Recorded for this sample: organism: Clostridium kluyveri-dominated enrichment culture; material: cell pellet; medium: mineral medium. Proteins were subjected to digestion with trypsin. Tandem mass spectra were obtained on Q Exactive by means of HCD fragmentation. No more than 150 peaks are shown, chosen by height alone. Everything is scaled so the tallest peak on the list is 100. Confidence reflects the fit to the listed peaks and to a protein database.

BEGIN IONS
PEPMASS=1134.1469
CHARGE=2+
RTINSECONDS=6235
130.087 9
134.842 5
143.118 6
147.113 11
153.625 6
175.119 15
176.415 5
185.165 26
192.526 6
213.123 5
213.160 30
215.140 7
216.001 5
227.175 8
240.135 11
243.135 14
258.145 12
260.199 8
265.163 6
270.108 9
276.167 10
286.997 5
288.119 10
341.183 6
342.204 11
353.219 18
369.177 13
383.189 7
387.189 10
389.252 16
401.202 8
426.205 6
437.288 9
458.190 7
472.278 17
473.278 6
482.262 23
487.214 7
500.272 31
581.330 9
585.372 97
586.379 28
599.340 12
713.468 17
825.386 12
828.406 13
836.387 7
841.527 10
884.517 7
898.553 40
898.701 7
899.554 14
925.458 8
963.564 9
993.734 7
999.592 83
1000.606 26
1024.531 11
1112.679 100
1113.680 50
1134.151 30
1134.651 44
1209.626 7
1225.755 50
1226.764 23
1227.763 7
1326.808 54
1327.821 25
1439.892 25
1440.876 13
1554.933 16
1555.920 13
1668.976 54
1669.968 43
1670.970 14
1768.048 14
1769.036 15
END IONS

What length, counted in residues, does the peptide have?
It has 21 residues.

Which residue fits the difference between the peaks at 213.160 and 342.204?
That is a gap of 129.044, so it matches glutamate (E) (residue mass 129.043).

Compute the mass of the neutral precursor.
The calculation (m/z − 1.00728) × 2 returns 2266.279 Da.

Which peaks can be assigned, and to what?
175.119: y1; 185.165: a2; 213.160: b2; 215.140: internal-LT; 227.175: internal-II; 240.135: internal-SAV-18; 243.135: internal-LE; 258.145: internal-SAV; 270.108: internal-ESA-18; 276.167: y2; 288.119: internal-ESA; 342.204: b3; 387.189: internal-ESAV; 389.252: y3; 401.202: internal-LESA; 472.278: a5; 473.278: a5 isotope; 482.262: b5-18; 500.272: b5; 581.330: b6-18; 585.372: y5; 586.379: y5 isotope; 599.340: b6; 713.468: y6; 828.406: b8; 841.527: y7; 884.517: y16^2; 898.553: y8; 899.554: y8 isotope; 963.564: y18^2; 999.592: y9; 1024.531: b10-18; 1112.679: y10; 1113.680: y10 isotope; 1134.151: precursor^2; 1134.651: precursor^2 isotope; 1225.755: y11; 1226.764: y11 isotope; 1227.763: y11 2nd isotope; 1326.808: y12; 1327.821: y12 isotope; 1439.892: y13; 1554.933: y14; 1668.976: y15; 1669.968: y15 isotope; 1670.970: y15 2nd isotope; 1768.048: y16; 1769.036: y16 isotope

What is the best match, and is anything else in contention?
VLESAVNDLTIITGQKPVLTR
Estimated confidence: very strong, 99%
Not ruled out: -

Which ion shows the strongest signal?
It is y10 at m/z 1112.679: the last 10 residues (ITGQKPVLTR), charge 1+.

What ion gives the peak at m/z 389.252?
The ion observed at m/z 389.252 is y3. It represents the last 3 residues (LTR), charge 1+.

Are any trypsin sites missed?
Zero.

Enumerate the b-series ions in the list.
b2, b3, b5, b6 and b8.